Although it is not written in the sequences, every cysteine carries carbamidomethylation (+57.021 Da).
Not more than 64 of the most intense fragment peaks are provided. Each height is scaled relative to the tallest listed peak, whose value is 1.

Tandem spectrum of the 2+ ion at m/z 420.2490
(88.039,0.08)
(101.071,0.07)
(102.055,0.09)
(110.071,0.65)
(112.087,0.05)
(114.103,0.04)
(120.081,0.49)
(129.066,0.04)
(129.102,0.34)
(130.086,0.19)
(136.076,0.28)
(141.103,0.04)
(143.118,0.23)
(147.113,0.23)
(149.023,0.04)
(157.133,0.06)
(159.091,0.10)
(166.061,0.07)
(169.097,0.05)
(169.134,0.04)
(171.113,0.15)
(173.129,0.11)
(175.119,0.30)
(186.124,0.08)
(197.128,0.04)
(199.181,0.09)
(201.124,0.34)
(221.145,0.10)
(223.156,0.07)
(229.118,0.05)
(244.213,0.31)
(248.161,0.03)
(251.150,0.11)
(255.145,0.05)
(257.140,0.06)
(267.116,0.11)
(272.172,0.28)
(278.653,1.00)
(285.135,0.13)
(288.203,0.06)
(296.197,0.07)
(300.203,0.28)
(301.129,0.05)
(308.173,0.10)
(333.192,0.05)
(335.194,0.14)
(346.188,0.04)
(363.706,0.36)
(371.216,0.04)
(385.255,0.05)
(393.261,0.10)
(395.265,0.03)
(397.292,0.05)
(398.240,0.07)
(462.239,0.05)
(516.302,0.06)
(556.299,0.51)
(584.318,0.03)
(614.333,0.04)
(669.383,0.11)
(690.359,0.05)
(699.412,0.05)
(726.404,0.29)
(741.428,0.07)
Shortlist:
- LGLHFPR (prob. 0.99)
Formula: C40H62N12O8
Calculated monoisotopic mass: 838.4814 Da
Precursor mass error: +2.5 ppm
Explained intensity: 55%
From protein: Aminopeptidase (EHI_008380, C4M0L4)
Residues: 210-216
Taxon: Entamoeba histolytica
Order not shown by the fragments: H4-F5
Peak labels:
(88.039,0.08) [?]
(101.071,0.07) [?]
(102.055,0.09) [?]
(110.071,0.65) [H immonium]
(112.087,0.05) [R-NH3 immonium]
(114.103,0.04) [?]
(120.081,0.49) [F immonium]
(129.066,0.04) [?]
(129.102,0.34) [?]
(130.086,0.19) [?]
(136.076,0.28) [?]
(141.103,0.04) [?]
(143.118,0.23) [a2]
(147.113,0.23) [?]
(149.023,0.04) [?]
(157.133,0.06) [?]
(159.091,0.10) [?]
(166.061,0.07) [?]
(169.097,0.05) [?]
(169.134,0.04) [?]
(171.113,0.15) [b2]
(173.129,0.11) [?]
(175.119,0.30) [y1]
(186.124,0.08) [?]
(197.128,0.04) [?]
(199.181,0.09) [?]
(201.124,0.34) [?]
(221.145,0.10) [?]
(223.156,0.07) [int(LH-CO)]
(229.118,0.05) [?]
(244.213,0.31) [?]
(248.161,0.03) [?]
(251.150,0.11) [int(LH)]
(255.145,0.05) [y2-NH3]
(257.140,0.06) [int(HF-CO)]
(267.116,0.11) [?]
(272.172,0.28) [y2]
(278.653,1.00) [y4++]
(285.135,0.13) [int(HF)]
(288.203,0.06) [?]
(296.197,0.07) [?]
(300.203,0.28) [?]
(301.129,0.05) [?]
(308.173,0.10) [int(GLH)]
(333.192,0.05) [b6++]
(335.194,0.14) [y5++]
(346.188,0.04) [?]
(363.706,0.36) [y6++]
(371.216,0.04) [?]
(385.255,0.05) [?]
(393.261,0.10) [?]
(395.265,0.03) [?]
(397.292,0.05) [?]
(398.240,0.07) [?]
(462.239,0.05) [?]
(516.302,0.06) [?]
(556.299,0.51) [y4]
(584.318,0.03) [?]
(614.333,0.04) [?]
(669.383,0.11) [y5]
(690.359,0.05) [?]
(699.412,0.05) [?]
(726.404,0.29) [y6]
(741.428,0.07) [?]

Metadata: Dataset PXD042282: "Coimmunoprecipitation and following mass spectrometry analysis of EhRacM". The biological material was derived from Entamoeba histolytica HM-1:IMSS. The digesting enzyme was trypsin. Acquired on Orbitrap Fusion Lumos.